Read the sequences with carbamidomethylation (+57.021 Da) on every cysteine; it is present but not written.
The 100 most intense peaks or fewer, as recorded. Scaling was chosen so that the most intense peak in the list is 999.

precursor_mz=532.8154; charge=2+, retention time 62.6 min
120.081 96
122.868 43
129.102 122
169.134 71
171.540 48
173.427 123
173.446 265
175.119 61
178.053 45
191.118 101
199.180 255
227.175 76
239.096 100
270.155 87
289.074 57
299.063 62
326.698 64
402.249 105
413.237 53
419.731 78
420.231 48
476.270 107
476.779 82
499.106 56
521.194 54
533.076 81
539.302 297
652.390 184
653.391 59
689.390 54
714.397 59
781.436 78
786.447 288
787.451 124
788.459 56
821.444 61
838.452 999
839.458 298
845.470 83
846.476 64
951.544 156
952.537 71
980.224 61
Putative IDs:
1. LLGELHNLR (confidence 99%)
Mods: none | Molecular formula: C47H81N15O13 | Calculated mass: 1063.6138 Da | Error: +2.3 ppm | Protein's organism: Mus musculus | Measured neutral mass: 1063.616 Da | Residues whose order the peaks leave open: N7-L8
Explained peaks:
| m/z | ion |
|---|---|
| 175.119 | y1 |
| 199.180 | a2 |
| 227.175 | b2 |
| 270.155 | y4 2+ |
| 326.698 | y5 2+ |
| 402.249 | y3 |
| 413.237 | b4 |
| 419.731 | y7 2+ |
| 420.231 | y7 2+ isotope |
| 476.270 | y8 2+ |
| 539.302 | y4 |
| 652.390 | y5 |
| 653.391 | y5 isotope |
| 781.436 | y6 |
| 838.452 | y7 |
| 839.458 | y7 isotope |
| 951.544 | y8 |

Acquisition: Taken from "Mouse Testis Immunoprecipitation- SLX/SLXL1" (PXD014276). Biological source: Mus musculus. Recorded for this sample: material: testis lysate; treatment: SLX/SLXL1 antibody immunoprecipitation. Proteolysis was carried out with trypsin. Fragmentation was done with HCD.